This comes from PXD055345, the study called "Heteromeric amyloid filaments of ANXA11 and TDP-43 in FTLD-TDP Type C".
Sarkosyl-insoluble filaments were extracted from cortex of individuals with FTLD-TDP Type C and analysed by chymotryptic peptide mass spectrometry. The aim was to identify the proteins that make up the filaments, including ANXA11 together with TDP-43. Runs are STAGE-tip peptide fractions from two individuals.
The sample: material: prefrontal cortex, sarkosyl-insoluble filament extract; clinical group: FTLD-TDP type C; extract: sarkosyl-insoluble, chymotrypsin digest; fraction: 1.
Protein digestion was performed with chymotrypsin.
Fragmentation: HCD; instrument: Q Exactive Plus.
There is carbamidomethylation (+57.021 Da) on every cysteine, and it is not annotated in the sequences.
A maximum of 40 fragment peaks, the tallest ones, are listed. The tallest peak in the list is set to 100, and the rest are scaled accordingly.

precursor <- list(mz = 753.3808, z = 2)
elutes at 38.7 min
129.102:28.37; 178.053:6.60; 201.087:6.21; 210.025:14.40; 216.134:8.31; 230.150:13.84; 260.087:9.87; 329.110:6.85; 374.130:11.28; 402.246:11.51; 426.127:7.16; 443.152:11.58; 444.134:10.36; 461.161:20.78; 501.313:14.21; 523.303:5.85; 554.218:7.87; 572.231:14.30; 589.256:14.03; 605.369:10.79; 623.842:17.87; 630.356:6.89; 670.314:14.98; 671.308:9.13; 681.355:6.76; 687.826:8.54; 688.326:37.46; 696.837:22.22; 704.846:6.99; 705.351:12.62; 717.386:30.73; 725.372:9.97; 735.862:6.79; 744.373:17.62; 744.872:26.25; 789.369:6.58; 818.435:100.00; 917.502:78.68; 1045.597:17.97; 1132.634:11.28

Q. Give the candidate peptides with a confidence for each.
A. SGDNSKVTSEVNRL
Conf.: very strong

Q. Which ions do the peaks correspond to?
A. 216.134 = int SK; 260.087 = b3; 374.130 = b4; 402.246 = y3; 443.152 = b5-H2O; 444.134 = b5-NH3; 461.161 = b5; 501.313 = y4; 523.303 = y9++; 572.231 = b6-NH3; 589.256 = b6; 623.842 = y11++; 630.356 = y5; 670.314 = b7-H2O; 681.355 = y12++; 687.826 = b13++; 688.326 = b7; 717.386 = y6; 744.373 = parent-H2O++; 744.872 = parent-NH3++; 789.369 = b8; 818.435 = y7; 917.502 = y8; 1045.597 = y9; 1132.634 = y10

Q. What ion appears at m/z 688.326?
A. m/z 688.326 represents b7, namely the first 7 residues (SGDNSKV), charge 1+.

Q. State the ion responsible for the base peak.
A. Ion y7 is the peak at m/z 818.435: the last 7 residues (TSEVNRL), charge 1+.

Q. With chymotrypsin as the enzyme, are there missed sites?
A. No.

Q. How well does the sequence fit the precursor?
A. The mass error is -0.7 ppm, as the calculated m/z is 753.3814.